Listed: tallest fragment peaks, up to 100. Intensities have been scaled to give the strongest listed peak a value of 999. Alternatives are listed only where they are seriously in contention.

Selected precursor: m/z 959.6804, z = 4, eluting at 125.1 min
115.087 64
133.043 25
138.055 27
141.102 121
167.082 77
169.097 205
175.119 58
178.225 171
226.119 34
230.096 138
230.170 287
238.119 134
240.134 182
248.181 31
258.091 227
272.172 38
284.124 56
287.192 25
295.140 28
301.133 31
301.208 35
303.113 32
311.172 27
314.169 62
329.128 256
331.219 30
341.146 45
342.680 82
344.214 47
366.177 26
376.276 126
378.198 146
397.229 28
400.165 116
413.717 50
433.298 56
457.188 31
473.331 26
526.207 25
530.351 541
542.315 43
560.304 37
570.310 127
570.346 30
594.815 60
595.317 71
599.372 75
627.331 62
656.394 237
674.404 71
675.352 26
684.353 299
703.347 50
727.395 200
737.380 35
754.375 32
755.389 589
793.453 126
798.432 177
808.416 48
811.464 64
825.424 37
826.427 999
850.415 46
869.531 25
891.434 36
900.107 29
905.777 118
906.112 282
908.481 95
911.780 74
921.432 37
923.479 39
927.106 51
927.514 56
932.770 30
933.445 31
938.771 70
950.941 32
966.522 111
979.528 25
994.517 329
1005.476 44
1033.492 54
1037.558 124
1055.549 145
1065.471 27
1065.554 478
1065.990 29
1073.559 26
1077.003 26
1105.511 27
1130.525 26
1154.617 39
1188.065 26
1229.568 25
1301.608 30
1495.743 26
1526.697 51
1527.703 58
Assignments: 376.276: y1 +K[TMT6plex], 433.298: y2 +G, 530.351: y3 +P, 754.375: y5 +GS[Phospho], 891.434: y6 +H, 287.192: b1 +[TMT6plex]-G, 344.214: b2 +G, 570.310: b4 +PE, 627.331: b5 +G, 684.353: b6 +G, 755.389: b7 +A, 826.427: b8 +A, 923.479: b9 +P, 994.517: b10 +A, 1065.554: b11 +A, 599.372: y4-H3PO4, 656.394: y5-H3PO4, 793.453: y6-H3PO4, 397.229: y6-H3PO4²⁺, 908.481: y7-H3PO4, 1055.549: y8-H3PO4, 1154.617: y9-H3PO4, 1527.703: y29-H3PO4²⁺, 737.380: b7-H2O, 808.416: b8-H2O, 542.315: a4, 727.395: a7, 798.432: a8, 966.522: a10, 1037.558: a11, 141.102: AP-CO internal, 169.097: AP internal, 226.119: GPA internal, 230.096: PC[Carbamidomethyl]-CO internal, 240.134: AAP internal, 258.091: PC[Carbamidomethyl] internal, 284.124: GPE internal, 303.113: C[Carbamidomethyl]AA internal, 311.172: AAPA internal, 329.128: APC[Carbamidomethyl] internal, 341.146: GPEG internal, 400.165: FDH internal, 457.188: PC[Carbamidomethyl]AAG internal, 133.043: imm. C(cam), 230.170: tag ion
Suggested sequence: [TMT6plex]-GGPEGGAAPAAPC[Carbamidomethyl]AAGSGPADTEM[Oxidation]EEVFDHGS[Phospho]PGK[TMT6plex] (prob. 99%)
Bond coverage: 15 of 34
Measured neutral mass: 3834.692 Da

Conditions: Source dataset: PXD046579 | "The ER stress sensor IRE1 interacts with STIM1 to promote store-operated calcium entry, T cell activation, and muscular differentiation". The sample comes from Mus musculus. Recorded for this sample: strain: mouse embryonic fibroblasts; material: cells; medium: 25 mM glucose medium; extract: Fe-NTA phosphopeptide enrichment; mixed genotypes: IRE1 knockout and IRE1 knockout with IRE1-HA re-expression. The digestion used trypsin. The mass spectrometer used was Orbitrap Fusion Lumos, with HCD as the fragmentation method.